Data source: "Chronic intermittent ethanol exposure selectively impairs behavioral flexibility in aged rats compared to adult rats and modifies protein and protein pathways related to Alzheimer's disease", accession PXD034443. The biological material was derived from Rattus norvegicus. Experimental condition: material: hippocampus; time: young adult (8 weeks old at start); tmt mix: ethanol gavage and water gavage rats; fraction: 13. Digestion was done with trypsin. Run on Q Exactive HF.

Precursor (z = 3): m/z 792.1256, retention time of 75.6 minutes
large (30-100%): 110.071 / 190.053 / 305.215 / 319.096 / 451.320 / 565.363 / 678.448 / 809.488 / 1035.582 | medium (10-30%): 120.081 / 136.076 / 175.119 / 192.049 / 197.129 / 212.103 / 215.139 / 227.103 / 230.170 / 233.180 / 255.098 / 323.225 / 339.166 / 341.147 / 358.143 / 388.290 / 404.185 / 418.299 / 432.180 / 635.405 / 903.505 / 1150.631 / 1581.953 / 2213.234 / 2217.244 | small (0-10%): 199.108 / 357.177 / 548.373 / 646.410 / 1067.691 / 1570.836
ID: [TMTpro]-LLDYTEK[TMTpro]PLYQNLR, 0.90
Modifications: a TMTpro tag on the N-terminus and a TMTpro tag on K7
Formula: C97[13C]14H178N22[15N]4O30
Theoretical neutral mass: 2373.3553 Da
Explained intensity: 18%
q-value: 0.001
Precursor neutral mass: 2373.355 Da
Ions assigned: 136.076 -> Imm-Y; 175.119 -> y1; 305.215 -> intact tag; 418.299 -> b1; 646.410 -> b3; 903.505 -> y7; 1035.582 -> b12-NH3++